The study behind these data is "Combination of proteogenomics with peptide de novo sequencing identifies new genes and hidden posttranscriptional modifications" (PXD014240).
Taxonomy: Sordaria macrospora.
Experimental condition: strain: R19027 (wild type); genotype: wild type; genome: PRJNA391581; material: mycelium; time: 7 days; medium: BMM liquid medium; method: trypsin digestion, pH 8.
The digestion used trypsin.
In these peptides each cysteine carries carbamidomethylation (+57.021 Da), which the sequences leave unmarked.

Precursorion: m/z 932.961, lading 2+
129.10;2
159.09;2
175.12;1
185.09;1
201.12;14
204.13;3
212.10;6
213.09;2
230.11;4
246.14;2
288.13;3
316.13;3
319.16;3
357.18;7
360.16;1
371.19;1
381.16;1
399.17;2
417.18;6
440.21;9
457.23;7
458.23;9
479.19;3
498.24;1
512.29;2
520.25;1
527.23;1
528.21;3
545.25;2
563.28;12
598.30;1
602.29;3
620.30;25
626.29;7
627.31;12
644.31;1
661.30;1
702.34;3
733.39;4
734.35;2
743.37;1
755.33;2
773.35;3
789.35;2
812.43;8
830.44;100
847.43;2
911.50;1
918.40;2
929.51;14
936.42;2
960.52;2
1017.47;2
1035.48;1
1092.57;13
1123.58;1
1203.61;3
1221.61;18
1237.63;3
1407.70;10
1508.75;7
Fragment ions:
204.13 y(2) +GK
319.16 y(3) +N[+0.9840]
563.28 y(5) +PF
620.30 y(6) +G
733.39 y(7) +L
830.44 y(8) +P
929.51 y(9) +V
1092.57 y(10) +Y
1221.61 y(11) +E
1407.70 y(12) +W
1508.75 y(13) +T
357.18 b(3) +DIQ
458.23 b(4) +T
644.31 b(5) +W
773.35 b(6) +E
936.42 b(7) +Y
1035.48 b(8) +V
129.10 y(1)-H2O
1203.61 y(11)-H2O
440.21 b(4)-H2O
626.29 b(5)-H2O
918.40 b(7)-H2O
1017.47 b(8)-H2O
201.12 a(2)
212.10 QT-H2O internal
230.11 QT internal
288.13 TW internal
316.13 WE internal
360.16 PFN[+0.9840] internal
399.17 TWE-H2O internal
417.18 TWE internal
479.19 WEY internal
512.29 PLGPF internal
627.31 PLGPFN[+0.9840] internal
159.09 immonium W
Potential peptides:
  DIQTWEYVPLGPFN[+0.9840]GK, 0.98
Calculated mass: 1863.9043 Da | Matched intensity: 85% | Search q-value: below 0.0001 | Stretches of unproven order: D1-Q3, P12-F13, G15-K16